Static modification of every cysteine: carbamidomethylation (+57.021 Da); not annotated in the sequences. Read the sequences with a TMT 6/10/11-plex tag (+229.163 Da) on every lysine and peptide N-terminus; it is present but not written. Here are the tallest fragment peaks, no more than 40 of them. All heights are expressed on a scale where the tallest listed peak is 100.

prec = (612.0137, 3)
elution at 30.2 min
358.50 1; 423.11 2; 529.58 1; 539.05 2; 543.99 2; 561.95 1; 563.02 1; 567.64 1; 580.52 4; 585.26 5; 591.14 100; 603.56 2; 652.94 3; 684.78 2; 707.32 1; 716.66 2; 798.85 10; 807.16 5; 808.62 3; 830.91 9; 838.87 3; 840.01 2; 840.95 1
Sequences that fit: {"QKEM[Oxidation]LQAQLDR": "90%"}
Calculated mass: 1833.0184 Da
Mass error: +0.5 ppm
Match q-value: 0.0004
Taxon: Homo sapiens
Precursor neutral mass: 1833.019 Da
Order taken from the database: Q1-E3, M4-D10
Peak identities:
| m/z | ion |
|---|---|
| 423.11 | b3^2 |
| 585.26 | y5-NH3 |
| 830.91 | b10^2 |

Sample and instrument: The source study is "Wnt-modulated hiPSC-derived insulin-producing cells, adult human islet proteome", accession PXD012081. Origin (species): Homo sapiens. The sample: run type: fraction series; material: hiPSC-derived pancreatic endocrine cells and adult pancreatic islets (mixed in TMT pool); extract: basic pH reversed-phase peptide fraction. Protein cleavage by trypsin. The spectra come from Orbitrap Fusion, and fragmentation was by CID. Fragment m/z values are accurate only to about 0.5.